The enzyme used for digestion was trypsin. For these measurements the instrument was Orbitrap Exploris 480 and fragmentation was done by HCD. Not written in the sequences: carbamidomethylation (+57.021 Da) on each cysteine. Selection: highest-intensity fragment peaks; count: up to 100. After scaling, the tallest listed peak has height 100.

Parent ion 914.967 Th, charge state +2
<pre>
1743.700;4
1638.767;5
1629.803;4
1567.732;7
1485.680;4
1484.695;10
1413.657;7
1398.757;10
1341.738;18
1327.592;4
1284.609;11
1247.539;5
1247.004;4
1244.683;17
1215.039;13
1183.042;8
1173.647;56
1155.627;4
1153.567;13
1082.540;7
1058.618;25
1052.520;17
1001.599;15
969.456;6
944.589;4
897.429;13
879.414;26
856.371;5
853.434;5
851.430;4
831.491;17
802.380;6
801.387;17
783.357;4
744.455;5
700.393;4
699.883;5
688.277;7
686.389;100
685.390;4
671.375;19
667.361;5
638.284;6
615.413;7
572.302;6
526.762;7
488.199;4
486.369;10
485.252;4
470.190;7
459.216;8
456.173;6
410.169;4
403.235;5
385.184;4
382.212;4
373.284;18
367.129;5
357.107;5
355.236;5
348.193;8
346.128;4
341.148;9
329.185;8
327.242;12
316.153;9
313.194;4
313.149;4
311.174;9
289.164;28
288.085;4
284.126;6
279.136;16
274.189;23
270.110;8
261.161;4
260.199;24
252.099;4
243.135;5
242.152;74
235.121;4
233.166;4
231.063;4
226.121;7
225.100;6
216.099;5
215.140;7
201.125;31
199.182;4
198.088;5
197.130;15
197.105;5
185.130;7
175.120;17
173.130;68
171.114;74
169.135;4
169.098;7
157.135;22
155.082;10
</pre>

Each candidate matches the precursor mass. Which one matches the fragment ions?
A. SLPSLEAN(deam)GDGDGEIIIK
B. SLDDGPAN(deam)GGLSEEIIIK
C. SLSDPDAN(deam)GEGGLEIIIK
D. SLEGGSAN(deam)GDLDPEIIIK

The answer is B, SLDDGPAN(deam)GGLSEEIIIK. Counting the matched b and y ions gives 5 for A, 17 for B, 5 for C and 5 for D.

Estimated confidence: 99%
Assignments:
ion	m/z
a2	173.130
b2	201.125
internal GPA	226.121
y2	260.199
internal DGP	270.110
internal PAN(deam)	284.126
internal DDG	288.085
b3	316.153
internal DGPA	341.148
internal SEE	346.128
y3	373.284
b5-H2O	470.190
y4	486.369
b5	488.199
y5	615.413
b7-H2O	638.284
y13++	671.375
y14++	699.883
y6	744.455
y7	831.491
y9	1001.599
y10	1058.618
y11-H2O	1155.627
y11	1173.647
y12	1244.683
y13	1341.738
y14	1398.757